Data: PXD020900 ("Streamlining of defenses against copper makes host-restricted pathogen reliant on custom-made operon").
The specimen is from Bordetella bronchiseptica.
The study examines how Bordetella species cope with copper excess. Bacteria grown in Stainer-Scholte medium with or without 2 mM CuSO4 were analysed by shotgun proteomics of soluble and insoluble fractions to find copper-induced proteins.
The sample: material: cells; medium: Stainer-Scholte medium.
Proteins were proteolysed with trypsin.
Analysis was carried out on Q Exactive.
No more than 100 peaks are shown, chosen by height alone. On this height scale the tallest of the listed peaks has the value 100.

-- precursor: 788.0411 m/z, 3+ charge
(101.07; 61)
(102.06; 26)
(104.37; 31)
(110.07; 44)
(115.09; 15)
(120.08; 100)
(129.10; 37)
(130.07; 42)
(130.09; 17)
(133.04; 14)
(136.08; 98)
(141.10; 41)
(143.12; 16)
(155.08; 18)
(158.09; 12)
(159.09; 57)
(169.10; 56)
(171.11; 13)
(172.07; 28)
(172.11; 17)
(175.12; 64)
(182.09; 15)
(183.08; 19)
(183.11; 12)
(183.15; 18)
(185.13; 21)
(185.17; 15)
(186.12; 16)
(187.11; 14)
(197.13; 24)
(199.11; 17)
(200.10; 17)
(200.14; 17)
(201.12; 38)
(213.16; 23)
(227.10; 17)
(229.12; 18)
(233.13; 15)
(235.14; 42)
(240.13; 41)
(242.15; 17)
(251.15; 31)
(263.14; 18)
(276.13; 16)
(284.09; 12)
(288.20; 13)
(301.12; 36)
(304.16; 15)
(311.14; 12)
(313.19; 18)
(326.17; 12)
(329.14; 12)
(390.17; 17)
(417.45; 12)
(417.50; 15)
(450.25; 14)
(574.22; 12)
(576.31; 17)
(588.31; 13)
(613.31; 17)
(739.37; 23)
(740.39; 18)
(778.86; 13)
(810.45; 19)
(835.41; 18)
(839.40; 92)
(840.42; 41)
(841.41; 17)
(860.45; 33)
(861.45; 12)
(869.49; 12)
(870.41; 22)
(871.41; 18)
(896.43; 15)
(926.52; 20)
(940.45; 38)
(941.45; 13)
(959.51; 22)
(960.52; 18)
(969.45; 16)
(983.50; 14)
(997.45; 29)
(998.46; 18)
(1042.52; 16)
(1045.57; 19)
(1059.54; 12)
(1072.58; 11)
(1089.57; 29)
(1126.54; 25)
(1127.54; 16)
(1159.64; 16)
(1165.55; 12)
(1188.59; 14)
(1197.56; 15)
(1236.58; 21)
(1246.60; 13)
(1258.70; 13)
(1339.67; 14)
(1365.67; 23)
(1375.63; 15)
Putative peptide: LHGLNSSGC(cam)APAAWTPEYFAGR
Match confidence: 0.90
Formula: C105H152N30O31S
Calculated monoisotopic mass: 2361.0960 Da
Precursor mass error: +2.3 ppm
Cleavages seen: 9 of 21
Neutral mass: 2361.101 Da
Residues whose order the peaks leave open: L1-H2, G3-A10, P11-A12, P16-E17, F19-G21
Peak labels:
* 102.06 = imm(E)
* 110.07 = imm(H)
* 120.08 = imm(F)
* 133.04 = imm(C(cam))
* 136.08 = imm(Y)
* 158.09 = y1-17
* 159.09 = imm(W)
* 175.12 = y1
* 240.13 = internal APA
* 251.15 = b2
* 276.13 = internal FAG
* 450.25 = y4
* 613.31 = y5
* 839.40 = y7
* 940.45 = y8
* 941.45 = y8 13C
* 969.45 = a10
* 997.45 = b10
* 998.46 = b10 13C
* 1126.54 = y9
* 1127.54 = y9 13C
* 1165.55 = b12
* 1197.56 = y10
* 1236.58 = b13
* 1365.67 = y12